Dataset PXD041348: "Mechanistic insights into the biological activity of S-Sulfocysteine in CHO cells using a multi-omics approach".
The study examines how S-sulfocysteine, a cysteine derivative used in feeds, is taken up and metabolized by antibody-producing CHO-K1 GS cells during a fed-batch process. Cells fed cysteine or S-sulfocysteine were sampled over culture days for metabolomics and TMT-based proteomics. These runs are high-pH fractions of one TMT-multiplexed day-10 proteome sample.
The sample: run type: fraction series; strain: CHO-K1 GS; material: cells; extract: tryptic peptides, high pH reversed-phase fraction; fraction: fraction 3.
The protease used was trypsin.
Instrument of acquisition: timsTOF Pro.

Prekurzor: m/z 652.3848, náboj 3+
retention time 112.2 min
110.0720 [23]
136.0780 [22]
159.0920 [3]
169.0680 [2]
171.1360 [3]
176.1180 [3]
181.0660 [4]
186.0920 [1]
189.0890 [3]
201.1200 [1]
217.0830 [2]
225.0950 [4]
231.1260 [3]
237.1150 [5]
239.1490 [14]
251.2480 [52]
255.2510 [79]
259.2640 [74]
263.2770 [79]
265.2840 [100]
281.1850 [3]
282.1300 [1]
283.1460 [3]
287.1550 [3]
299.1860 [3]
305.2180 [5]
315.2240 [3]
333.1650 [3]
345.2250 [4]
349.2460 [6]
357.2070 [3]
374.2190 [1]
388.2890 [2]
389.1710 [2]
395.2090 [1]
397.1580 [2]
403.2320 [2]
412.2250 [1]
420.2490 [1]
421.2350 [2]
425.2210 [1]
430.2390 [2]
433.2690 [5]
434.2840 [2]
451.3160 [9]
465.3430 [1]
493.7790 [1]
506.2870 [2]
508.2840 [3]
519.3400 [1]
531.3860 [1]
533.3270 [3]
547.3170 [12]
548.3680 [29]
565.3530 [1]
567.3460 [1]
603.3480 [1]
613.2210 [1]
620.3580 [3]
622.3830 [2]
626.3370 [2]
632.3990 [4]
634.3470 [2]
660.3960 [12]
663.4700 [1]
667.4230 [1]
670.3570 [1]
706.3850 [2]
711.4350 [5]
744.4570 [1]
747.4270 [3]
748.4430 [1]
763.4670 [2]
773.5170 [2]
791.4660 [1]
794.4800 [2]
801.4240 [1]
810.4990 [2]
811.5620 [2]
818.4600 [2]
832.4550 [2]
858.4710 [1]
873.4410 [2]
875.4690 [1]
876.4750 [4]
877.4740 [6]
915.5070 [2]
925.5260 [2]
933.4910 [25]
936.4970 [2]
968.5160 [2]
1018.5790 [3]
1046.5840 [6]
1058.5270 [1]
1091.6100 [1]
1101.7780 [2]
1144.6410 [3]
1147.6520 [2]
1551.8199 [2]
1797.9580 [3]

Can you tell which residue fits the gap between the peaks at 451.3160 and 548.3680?
A residue mass of 97.0528, that of proline (P), matches the observed gap of 97.0520.

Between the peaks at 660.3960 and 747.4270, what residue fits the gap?
Gap of 87.0310 observed, consistent with residue mass 87.0320 for serine (S).

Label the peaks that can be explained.
451.3160 -> y1 +K[TMTpro], 548.3680 -> y2 +P, 711.4350 -> y3 +Y, 810.4990 -> y4 +V, 433.2690 -> b1 +[TMTpro]-Q, 547.3170 -> b2 +N, 660.3960 -> b3 +I, 747.4270 -> b4 +S, 876.4750 -> b5 +E, 933.4910 -> b6 +G, 1046.5840 -> b7 +L, 434.2840 -> y1-NH3, 858.4710 -> b5-H2O, 632.3990 -> a3, 1018.5790 -> a7, 136.0780 -> imm Y

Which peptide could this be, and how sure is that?
1. [TMTpro]-QNISEGLVVYPK[TMTpro] (0.99)